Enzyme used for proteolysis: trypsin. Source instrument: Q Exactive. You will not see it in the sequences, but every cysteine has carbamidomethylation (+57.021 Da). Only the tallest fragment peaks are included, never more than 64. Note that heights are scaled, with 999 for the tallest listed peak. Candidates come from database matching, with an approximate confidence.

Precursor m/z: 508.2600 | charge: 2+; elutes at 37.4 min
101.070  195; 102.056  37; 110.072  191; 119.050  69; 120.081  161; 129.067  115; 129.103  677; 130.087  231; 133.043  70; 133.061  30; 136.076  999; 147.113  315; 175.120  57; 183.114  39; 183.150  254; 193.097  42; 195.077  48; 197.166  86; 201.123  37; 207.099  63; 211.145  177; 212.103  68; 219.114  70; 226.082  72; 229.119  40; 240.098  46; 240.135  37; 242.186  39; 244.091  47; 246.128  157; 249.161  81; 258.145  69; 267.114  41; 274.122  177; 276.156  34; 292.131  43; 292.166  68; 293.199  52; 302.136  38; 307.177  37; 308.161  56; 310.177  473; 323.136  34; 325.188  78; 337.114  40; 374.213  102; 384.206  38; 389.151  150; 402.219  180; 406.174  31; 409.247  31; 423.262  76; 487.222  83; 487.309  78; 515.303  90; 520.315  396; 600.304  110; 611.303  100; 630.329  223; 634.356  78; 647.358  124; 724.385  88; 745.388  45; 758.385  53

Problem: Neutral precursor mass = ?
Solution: It comes to 1014.505 Da, via (m/z − 1.00728) × 2.

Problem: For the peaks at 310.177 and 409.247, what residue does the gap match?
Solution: The two peaks differ by 99.070; this matches valine (V), residue mass 99.068.

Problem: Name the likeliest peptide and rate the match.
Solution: AGYISDVYK
Reliability: 0.99

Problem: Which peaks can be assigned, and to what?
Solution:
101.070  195 a2; 102.056  37 unknown; 110.072  191 unknown; 119.050  69 unknown; 120.081  161 unknown; 129.067  115 b2; 129.103  677 y1-H2O; 130.087  231 y1-NH3; 133.043  70 unknown; 133.061  30 unknown; 136.076  999 immonium Y; 147.113  315 y1; 175.120  57 unknown; 183.114  39 unknown; 183.150  254 unknown; 193.097  42 unknown; 195.077  48 unknown; 197.166  86 unknown; 201.123  37 unknown; 207.099  63 unknown; 211.145  177 unknown; 212.103  68 unknown; 219.114  70 unknown; 226.082  72 unknown; 229.119  40 unknown; 240.098  46 unknown; 240.135  37 unknown; 242.186  39 unknown; 244.091  47 unknown; 246.128  157 unknown; 249.161  81 unknown; 258.145  69 unknown; 267.114  41 unknown; 274.122  177 b3-H2O; 276.156  34 unknown; 292.131  43 b3; 292.166  68 y2-H2O; 293.199  52 unknown; 302.136  38 SDV internal; 307.177  37 unknown; 308.161  56 unknown; 310.177  473 y2; 323.136  34 unknown; 325.188  78 unknown; 337.114  40 unknown; 374.213  102 unknown; 384.206  38 unknown; 389.151  150 unknown; 402.219  180 unknown; 406.174  31 unknown; 409.247  31 y3; 423.262  76 unknown; 487.222  83 unknown; 487.309  78 unknown; 515.303  90 unknown; 520.315  396 unknown; 600.304  110 unknown; 611.303  100 y5; 630.329  223 unknown; 634.356  78 unknown; 647.358  124 unknown; 724.385  88 y6; 745.388  45 unknown; 758.385  53 unknown

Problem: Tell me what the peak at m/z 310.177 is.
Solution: Ion y2 is the peak at m/z 310.177: the last 2 residues (YK), charge 1+.

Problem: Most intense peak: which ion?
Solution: The signal at m/z 136.076 is annotated immonium Y: the immonium ion of tyrosine.

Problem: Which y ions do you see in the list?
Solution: y1, y2, y3, y5 and y6.

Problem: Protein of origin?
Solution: Phosphoenolpyruvate synthase (HMPREF9195_01206, A0AA87NR05, Treponema medium), residues 684 to 692.